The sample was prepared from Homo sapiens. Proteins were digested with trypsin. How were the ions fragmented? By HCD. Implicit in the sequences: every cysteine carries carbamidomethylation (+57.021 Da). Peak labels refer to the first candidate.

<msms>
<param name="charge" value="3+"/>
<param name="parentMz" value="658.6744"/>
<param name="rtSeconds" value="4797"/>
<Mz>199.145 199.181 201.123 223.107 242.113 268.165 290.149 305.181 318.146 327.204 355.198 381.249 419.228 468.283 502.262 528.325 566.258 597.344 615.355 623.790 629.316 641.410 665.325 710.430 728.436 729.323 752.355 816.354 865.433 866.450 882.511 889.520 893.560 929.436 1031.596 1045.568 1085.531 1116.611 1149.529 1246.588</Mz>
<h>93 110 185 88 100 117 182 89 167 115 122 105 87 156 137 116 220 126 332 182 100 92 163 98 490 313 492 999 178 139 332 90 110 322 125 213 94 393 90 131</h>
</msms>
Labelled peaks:
305.181 y3
419.228 y4
566.258 y5
729.323 y6
816.354 y7
929.436 y8
1149.529 y10
1246.588 y11
623.790 y11^2
242.113 b3
355.198 b4
468.283 b5
615.355 b6
728.436 b7
882.511 b9
1045.568 b10
502.262 y5-CH4SO
665.325 y6-CH4SO
752.355 y7-CH4SO
1085.531 y10-CH4SO
597.344 b6-H2O
710.430 b7-H2O
327.204 a4
201.123 internal LS
268.165 internal PGI
318.146 internal PGY
381.249 internal PGII
Peptide call: SPGIIFIPGYLSYM(ox)NGTK
Reliability: very high, 99%
Precursor error: +2.3 ppm
From protein: Palmitoyl-protein thioesterase ABHD10, mitochondrial (ABHD10, Q9NUJ1)
Protein positions: 75-92
Precursor neutral mass: 1973.001 Da
Order not fixed by the main ion series: S1-G3, G16-K18